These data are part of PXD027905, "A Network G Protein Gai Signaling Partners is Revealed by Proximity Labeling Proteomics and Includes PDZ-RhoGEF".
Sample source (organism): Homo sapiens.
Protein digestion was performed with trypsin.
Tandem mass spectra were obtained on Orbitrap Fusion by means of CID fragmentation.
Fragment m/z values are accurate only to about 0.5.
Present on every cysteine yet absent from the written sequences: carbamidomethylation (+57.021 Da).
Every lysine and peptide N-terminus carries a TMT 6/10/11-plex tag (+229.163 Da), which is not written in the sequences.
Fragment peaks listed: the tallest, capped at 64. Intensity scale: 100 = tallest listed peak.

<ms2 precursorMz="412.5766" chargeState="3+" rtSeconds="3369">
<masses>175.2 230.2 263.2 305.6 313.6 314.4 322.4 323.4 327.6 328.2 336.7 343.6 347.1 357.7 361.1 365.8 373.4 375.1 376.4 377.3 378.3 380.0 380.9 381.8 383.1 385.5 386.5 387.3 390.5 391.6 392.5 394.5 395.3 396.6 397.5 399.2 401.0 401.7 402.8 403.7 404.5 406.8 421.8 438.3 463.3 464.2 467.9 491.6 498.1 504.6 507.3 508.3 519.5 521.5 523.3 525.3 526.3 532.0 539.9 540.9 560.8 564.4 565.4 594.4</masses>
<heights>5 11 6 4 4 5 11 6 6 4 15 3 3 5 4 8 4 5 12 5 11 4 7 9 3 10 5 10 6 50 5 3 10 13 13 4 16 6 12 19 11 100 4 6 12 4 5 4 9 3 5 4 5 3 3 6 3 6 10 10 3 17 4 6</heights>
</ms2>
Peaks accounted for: [(336.7, "b4²⁺"), (376.4, "y1"), (378.3, "b5-H2O²⁺"), (387.3, "b5²⁺"), (406.8, "precursor-H2O³⁺"), (438.3, "b2"), (463.3, "y2"), (464.2, "y2 13C"), (525.3, "b3"), (564.4, "y3"), (565.4, "y3 13C")]
Ranked matches:
1. AHSFTSK - confident
Modifications: only the fixed ones
Elemental formula: C50[13C]8H92N12[15N]2O15
Theoretical neutral mass: 1234.7076 Da
Precursor error: +0.3 ppm
Share of listed intensity explained: 33%
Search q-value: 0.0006
Organism: Homo sapiens
Neutral mass: 1234.708 Da